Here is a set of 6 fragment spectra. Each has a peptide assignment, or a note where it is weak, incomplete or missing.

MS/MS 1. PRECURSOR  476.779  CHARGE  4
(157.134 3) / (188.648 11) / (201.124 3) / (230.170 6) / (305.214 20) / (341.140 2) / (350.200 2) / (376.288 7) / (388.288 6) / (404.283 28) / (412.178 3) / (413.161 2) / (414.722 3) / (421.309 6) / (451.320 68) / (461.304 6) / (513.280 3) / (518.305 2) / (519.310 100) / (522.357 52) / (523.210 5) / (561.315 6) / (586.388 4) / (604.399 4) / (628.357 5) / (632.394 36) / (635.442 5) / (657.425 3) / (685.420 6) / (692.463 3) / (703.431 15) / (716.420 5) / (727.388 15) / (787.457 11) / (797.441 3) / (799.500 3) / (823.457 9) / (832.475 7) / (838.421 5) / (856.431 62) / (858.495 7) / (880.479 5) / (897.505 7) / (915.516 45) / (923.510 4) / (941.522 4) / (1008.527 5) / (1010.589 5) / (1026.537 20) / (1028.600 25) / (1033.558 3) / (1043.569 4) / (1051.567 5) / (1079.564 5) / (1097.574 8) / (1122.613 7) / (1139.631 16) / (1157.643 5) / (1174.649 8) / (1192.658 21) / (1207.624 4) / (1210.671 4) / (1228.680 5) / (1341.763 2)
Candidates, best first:
1. (tmtpro)-VDLAEIGAATLAK(tmtpro) with an aluminium ion in place of three protons (+23.958 Da); the site is not settled	0.90
Organism: Python bivittatus
Fragment assignments: 305.214: tag ion | 376.288: a1 | 404.283: b1 | 451.320: y1 | 519.310: b2 | 522.357: y2 | 604.399: a3 | 632.394: b3 | 635.442: y3 | 685.420: b4-18 | 703.431: b4 | 838.421: b5-18 | 856.431: b5 | 1008.527: b7-18 | 1026.537: b7 | 1079.564: b8-18 | 1097.574: b8

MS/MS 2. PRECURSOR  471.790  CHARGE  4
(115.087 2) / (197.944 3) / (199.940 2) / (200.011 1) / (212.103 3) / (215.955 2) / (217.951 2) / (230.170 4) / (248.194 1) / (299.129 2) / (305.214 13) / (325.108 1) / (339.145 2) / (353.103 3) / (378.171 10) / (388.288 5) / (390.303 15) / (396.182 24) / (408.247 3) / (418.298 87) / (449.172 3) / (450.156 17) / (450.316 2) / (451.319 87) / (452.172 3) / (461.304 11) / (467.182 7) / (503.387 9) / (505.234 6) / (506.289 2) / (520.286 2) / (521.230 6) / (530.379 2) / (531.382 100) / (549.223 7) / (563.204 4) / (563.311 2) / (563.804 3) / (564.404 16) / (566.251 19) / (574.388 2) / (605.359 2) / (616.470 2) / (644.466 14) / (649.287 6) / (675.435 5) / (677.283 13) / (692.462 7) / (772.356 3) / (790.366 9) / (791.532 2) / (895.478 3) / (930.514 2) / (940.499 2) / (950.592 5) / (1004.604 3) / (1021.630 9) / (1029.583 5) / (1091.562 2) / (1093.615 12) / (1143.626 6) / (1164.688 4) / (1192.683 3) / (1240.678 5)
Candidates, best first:
1. (tmtpro)-LILPNVDVQLK(tmtpro) + an aluminium ion in place of three protons (+23.958 Da) (site open)	0.90
Organism: Python bivittatus
Fragment assignments: 212.103: internal-PN | 305.214: tag ion | 353.103: internal-NVD(al) | 390.303: a1 | 418.298: b1 | 450.156: internal-PNVD(al) | 451.319: y1 | 452.172: internal-NVD(al)V | 503.387: a2 | 506.289: y6-18^2 | 531.382: b2 | 549.223: internal-PNVD(al)V | 563.311: y7-18^2 | 563.804: y7-17^2 | 564.404: y2 | 616.470: a3 | 644.466: b3 | 675.435: y3-17 | 677.283: internal-PNVD(al)VQ | 692.462: y3 | 791.532: y4 | 930.514: y5 | 1029.583: y6 | 1093.615: b7 | 1143.626: y7 | 1164.688: a8 | 1192.683: b8 | 1240.678: y8

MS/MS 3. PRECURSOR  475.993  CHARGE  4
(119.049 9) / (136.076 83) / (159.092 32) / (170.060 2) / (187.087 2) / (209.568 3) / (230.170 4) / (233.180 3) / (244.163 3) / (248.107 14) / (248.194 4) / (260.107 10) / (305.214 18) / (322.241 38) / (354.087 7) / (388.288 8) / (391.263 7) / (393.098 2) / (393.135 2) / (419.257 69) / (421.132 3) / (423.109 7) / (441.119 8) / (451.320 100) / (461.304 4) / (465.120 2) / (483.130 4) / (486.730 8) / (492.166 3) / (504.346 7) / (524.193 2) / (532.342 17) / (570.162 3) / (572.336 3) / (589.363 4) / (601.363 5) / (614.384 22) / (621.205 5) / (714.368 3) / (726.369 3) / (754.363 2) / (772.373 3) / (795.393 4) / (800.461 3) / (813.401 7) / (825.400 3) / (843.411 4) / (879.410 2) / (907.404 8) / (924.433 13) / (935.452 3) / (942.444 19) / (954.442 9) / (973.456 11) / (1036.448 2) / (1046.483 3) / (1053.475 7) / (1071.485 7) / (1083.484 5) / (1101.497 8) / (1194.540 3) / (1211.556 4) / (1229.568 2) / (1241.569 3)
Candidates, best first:
1. (tmtpro)-NISEAEEWYK(tmtpro) plus an aluminium ion in place of three protons (+23.958 Da), site not determined	0.90
Organism: Python bivittatus
Fragment assignments: 136.076: imm(Y) | 159.092: imm(W) | 305.214: tag ion | 354.087: internal-E(al)AE | 391.263: a1 | 419.257: b1 | 441.119: internal-SE(al)AE | 451.320: y1 | 483.130: internal-E(al)AEE | 504.346: a2 | 532.342: b2 | 601.363: b3-18 | 614.384: y2 | 754.363: b4-18 | 772.373: b4 | 800.461: y3 | 825.400: b5-18 | 843.411: b5 | 954.442: b6-18 | 1083.484: b7-18 | 1101.497: b7

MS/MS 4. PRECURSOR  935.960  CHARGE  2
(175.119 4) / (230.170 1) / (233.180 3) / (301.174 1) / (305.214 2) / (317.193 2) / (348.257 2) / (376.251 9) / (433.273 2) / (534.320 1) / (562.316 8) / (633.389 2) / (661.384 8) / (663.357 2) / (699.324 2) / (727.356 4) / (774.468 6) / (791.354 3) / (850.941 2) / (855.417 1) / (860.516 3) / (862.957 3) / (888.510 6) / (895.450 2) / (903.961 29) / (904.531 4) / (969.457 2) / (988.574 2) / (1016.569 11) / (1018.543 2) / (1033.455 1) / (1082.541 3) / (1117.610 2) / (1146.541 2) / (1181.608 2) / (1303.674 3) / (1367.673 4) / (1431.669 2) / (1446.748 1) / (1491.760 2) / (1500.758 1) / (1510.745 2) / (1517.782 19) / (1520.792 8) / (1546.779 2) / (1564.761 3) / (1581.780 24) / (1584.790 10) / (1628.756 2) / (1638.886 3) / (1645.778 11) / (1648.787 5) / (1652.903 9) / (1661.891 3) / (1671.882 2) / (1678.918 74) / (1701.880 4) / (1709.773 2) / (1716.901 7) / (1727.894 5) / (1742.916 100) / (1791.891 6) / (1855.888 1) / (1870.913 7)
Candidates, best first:
1. (tmtpro)-AGEVLNQPM(ox)MM(diox)AAR	0.15
2. (tmtpro)-AGEVLNQPM(ox)M(diox)MAAR	0.10
3. (tmtpro)-AGEVLNQPMM(diox)M(ox)AAR	0.10
4. none of these	0.65
Fragment assignments (best match): 175.119: y1 | 305.214: tag ion | 317.193: y3 | 348.257: a1 | 376.251: b1 | 433.273: b2 | 534.320: a3 | 562.316: b3 | 633.389: a4 | 661.384: b4 | 774.468: b5 | 791.354: y7-64 | 860.516: a6 | 888.510: b6 | 903.961: precursor-64^2 | 988.574: a7 | 1016.569: b7 | 1033.455: y9-64 | 1146.541: y10-64 | 1431.669: y13-64 | 1870.913: precursor

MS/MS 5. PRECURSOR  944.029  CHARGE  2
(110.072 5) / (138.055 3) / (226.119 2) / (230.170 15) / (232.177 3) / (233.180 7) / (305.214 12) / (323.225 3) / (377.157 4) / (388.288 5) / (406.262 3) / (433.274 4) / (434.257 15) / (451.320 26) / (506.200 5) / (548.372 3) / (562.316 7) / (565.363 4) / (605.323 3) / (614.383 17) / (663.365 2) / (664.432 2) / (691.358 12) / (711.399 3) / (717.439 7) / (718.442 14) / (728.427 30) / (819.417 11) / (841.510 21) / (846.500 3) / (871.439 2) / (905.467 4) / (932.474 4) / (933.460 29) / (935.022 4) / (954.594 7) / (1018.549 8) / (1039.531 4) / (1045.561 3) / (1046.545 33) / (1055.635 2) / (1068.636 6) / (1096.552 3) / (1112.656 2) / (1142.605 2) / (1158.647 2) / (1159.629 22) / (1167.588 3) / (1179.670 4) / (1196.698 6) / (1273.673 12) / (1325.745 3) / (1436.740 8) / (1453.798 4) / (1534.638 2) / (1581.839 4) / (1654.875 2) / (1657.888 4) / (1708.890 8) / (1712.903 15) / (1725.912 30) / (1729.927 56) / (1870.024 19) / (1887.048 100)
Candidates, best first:
1. (tmtpro)-Q(deam)QEQNIINYK(tmtpro)	0.98
Organism: Python bivittatus
Fragment assignments: 305.214: tag ion | 406.262: a1 | 434.257: b1 | 451.320: y1 | 562.316: b2 | 614.383: y2 | 691.358: b3 | 711.399: y3-17 | 728.427: y3 | 819.417: b4 | 841.510: y4 | 905.467: a5 | 933.460: b5 | 935.022: precursor-18^2 | 954.594: y5 | 1018.549: a6 | 1046.545: b6 | 1068.636: y6 | 1142.605: b7-17 | 1159.629: b7 | 1179.670: y7-17 | 1196.698: y7 | 1273.673: b8 | 1325.745: y8 | 1436.740: b9 | 1453.798: y9 | 1887.048: precursor

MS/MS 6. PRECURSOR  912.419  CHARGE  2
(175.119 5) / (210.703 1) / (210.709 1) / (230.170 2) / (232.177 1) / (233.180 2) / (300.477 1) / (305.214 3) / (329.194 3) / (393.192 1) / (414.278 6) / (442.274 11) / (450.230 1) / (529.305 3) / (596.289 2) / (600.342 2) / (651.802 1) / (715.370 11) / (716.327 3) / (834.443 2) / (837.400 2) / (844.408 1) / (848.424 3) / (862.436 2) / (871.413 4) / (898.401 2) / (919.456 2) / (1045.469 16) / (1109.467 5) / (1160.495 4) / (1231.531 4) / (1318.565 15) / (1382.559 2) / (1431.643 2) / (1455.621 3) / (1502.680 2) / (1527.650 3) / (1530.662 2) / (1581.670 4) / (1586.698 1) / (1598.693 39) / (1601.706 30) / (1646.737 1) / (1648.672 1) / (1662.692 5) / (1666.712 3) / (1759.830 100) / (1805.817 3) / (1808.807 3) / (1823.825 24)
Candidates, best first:
1. (tmtpro)-HSADFGAD(-h2o)SQEAM(ox)R	0.45
2. (tmtpro)-HSADFGADS(-h2o)QEAM(ox)R	0.35
3. none of these	0.20
Organism: Python bivittatus
Fragment assignments (best match): 175.119: y1 | 305.214: tag ion | 329.194: y3-64 | 393.192: y3 | 414.278: a1 | 442.274: b1 | 529.305: b2 | 600.342: b3 | 651.802: b10^2 | 715.370: b4 | 716.327: b11^2 | 834.443: a5 | 862.436: b5 | 898.401: y9-64 | 919.456: b6 | 1045.469: y10-64 | 1109.467: y10 | 1160.495: y11-64 | 1231.531: y12-64 | 1318.565: y13-64 | 1382.559: y13 | 1431.643: b11 | 1502.680: b12 | 1823.825: precursor

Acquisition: Sample organism: Python bivittatus. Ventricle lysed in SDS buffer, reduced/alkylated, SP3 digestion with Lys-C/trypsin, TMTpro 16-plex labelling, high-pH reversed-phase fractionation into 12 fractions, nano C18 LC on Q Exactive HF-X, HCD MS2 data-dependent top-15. Digested with trypsin. The instrument in this experiment was Q Exactive HF-X. Note that fragments of known charge are reported as if singly charged.